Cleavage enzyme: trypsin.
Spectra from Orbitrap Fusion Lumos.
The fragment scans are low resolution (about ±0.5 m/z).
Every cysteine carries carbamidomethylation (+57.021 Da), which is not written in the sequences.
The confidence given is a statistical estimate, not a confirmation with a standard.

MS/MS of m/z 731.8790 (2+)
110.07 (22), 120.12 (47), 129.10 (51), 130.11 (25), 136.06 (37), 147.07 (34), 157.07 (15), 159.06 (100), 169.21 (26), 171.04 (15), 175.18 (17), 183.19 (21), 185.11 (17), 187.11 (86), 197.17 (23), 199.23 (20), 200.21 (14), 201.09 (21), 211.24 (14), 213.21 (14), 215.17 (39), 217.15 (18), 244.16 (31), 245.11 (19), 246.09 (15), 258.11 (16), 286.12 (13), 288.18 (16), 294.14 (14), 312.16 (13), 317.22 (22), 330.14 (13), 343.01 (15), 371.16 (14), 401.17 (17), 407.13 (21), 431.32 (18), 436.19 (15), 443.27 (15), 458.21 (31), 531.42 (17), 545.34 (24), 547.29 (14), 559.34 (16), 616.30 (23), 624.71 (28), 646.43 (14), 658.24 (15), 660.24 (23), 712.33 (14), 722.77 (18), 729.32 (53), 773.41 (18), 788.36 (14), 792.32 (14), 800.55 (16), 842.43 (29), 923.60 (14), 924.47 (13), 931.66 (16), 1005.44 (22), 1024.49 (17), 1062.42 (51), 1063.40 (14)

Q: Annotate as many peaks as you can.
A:
imm(H)	110.07
imm(F)	120.12
y1-H2O	129.10
imm(Y)	136.06
y1	147.07
imm(W)	159.06
a2	187.11
b2-H2O	197.17
b2	215.17
y2	294.14
b3	401.17
y3	431.32
b4	458.21
y4	545.34
y5	658.24
y6-NH3	712.33
prec-H2O^2	722.77
y6	729.32
y7	842.43
y8	1005.44
y9	1062.42
y9 isotope	1063.40

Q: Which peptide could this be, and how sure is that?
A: DVWGYIALNHFK
Assignment confidence: almost certain, 99%
Close rivals: none

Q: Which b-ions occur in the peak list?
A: b2, b3 and b4.

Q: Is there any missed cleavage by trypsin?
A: No missed sites.

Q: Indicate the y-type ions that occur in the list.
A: y1, y2, y3, y4, y5, y6, y7, y8 and y9.

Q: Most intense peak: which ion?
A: m/z 159.06 is assigned as imm(W), that is, the immonium ion of tryptophan.